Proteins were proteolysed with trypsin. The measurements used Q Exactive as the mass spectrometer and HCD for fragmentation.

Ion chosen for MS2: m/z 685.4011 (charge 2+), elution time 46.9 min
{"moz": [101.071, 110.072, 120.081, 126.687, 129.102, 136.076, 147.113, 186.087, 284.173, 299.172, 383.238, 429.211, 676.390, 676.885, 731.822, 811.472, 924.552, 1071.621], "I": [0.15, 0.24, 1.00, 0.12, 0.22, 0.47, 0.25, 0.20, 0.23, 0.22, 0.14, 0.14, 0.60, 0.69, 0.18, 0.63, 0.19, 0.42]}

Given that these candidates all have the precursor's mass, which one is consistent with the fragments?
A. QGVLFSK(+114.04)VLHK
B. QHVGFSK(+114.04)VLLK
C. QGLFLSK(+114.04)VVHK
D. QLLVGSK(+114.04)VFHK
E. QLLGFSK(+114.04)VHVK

Option: C; peptide: QGLFLSK(+114.04)VVHK. Matches among the b and y ions: 3 for A, 1 for B, 8 for C, 2 for D and 3 for E.

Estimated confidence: very high, 99%
Peak annotations:
mz,ion
147.113,y1 +K
284.173,y2 +H
383.238,y3 +V
811.472,y6 +SK(+114.04)V
924.552,y7 +L
1071.621,y8 +F
186.087,b2 +QG
299.172,b3 +L
129.102,y1-H2O
429.211,b4-NH3
101.071,a1
676.390,precursor-H2O^2
676.885,precursor-NH3^2
110.072,imm H
120.081,imm F